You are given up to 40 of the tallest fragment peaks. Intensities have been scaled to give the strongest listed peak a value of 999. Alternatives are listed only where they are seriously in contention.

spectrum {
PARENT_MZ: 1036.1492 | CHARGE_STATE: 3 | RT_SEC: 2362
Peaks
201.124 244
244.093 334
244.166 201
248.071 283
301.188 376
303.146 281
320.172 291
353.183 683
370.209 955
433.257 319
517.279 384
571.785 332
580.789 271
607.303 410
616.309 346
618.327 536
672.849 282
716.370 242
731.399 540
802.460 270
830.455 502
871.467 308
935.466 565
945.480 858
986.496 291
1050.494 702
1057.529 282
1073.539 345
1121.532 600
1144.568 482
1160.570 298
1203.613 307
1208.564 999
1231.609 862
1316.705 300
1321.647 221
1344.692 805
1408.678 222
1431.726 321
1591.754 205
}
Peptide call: YRLPSNVDQSALSC[+57.0215]SLSADGM[+31.9898]LTFC[+57.0215]GPK (very weak)
Precursor neutral mass: 3105.426 Da
Peaks accounted for:
- 201.12: LS internal
- 244.09: DQ internal
- 244.17: y2
- 248.07: SC[+57.0215] internal
- 301.19: y3
- 303.15: b2-17
- 320.17: b2
- 433.26: b3
- 571.79: b10-18(2+)
- 580.79: b10(2+)
- 607.30: b11-18(2+)
- 616.31: b11(2+)
- 672.85: b12(2+)
- 716.37: b13(2+)
- 802.46: a7
- 830.46: b7
- 945.48: b8
- 1073.54: b9
- 1160.57: b10
- 1203.61: a11
- 1231.61: b11
- 1316.71: a12
- 1344.69: b12
- 1431.73: b13
- 1591.75: b14

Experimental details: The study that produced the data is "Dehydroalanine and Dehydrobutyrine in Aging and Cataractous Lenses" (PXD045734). The sample was taken from Homo sapiens. Experimental condition: material: lens fiber cells; extract: urea-soluble fraction. The proteins underwent trypsin digestion. Instrument = Q Exactive; fragmentation = HCD.